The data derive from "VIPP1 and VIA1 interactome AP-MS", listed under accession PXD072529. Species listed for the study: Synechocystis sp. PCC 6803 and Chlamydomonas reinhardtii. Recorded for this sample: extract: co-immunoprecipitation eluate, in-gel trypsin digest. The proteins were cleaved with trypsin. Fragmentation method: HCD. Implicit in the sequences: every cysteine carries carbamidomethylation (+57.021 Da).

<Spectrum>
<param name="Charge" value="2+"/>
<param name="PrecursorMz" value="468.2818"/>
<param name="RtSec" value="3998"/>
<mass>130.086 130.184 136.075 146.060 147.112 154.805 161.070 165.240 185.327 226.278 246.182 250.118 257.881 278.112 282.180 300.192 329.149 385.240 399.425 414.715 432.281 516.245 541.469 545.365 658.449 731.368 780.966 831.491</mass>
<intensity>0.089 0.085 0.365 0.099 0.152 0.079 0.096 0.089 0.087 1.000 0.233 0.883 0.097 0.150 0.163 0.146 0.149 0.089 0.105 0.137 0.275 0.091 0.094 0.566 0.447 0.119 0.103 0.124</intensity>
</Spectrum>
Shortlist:
1. NYILSVVK: 98%
Modifications: none
Elemental formula: C44H74N10O12
Theoretical neutral mass: 934.5488 Da
From protein: T-complex protein 1 subunit delta (CHLRE_05g234639v5, A0A2K3DSK9)
Residues whose order the peaks leave open: N1-Y2, S5-V6
Ions assigned: 147.112 [y1], 246.182 [y2], 432.281 [y4], 545.365 [y5], 658.449 [y6], 278.112 [b2], 130.086 [y1-NH3], 250.118 [a2], 282.180 [internal-LSV-H2O], 300.192 [internal-LSV], 136.075 [imm. Y]